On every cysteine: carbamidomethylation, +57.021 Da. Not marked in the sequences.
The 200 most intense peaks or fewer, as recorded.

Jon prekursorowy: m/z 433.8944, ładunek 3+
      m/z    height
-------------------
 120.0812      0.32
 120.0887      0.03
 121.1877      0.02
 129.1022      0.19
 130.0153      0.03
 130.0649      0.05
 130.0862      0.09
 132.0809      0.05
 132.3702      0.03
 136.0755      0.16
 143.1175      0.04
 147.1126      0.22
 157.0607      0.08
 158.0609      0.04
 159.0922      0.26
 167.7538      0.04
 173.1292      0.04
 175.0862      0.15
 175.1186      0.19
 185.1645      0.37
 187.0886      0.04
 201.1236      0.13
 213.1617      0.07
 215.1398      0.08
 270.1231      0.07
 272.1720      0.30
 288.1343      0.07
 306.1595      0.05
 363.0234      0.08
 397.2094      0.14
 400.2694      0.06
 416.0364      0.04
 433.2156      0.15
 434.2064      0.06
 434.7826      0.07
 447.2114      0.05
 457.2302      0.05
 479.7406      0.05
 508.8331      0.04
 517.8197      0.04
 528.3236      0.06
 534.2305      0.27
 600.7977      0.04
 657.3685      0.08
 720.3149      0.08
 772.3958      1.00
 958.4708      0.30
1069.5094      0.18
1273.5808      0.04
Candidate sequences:
  VLEWN[Deamidated]EQKPR - 0.99
Elemental formula: C58H90N16O18; Error: -0.4 ppm; Matched intensity: 49%; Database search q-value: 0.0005; Protein match: Eukaryotic translation initiation factor 3 subunit B (LOC113494682, A0A7E5VL21); Residues: 650-659; Order not fixed by the main ion series: none
Fragment ions:
ion	m/z
imm W	159.0922
y1	175.1186
a2	185.1645
b2	213.1617
y2	272.1720
y3	400.2694
y7++	479.7406
y4	528.3236
y9++	600.7977
y5	657.3685
y6	772.3958
y7	958.4708
y8-H2O	1069.5094

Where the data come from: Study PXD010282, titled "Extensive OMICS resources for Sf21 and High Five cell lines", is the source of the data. Organisms in this study: Spodoptera frugiperda and Trichoplusia ni. The sample: strain: High Five; material: cells; extract: tryptic peptides, high pH reversed-phase prefractionated; method: MaxQuant Andromeda peak list, HCD FTMS. The digest was prepared with trypsin. Fragments with a clear isotope pattern were recalculated as singly charged ions.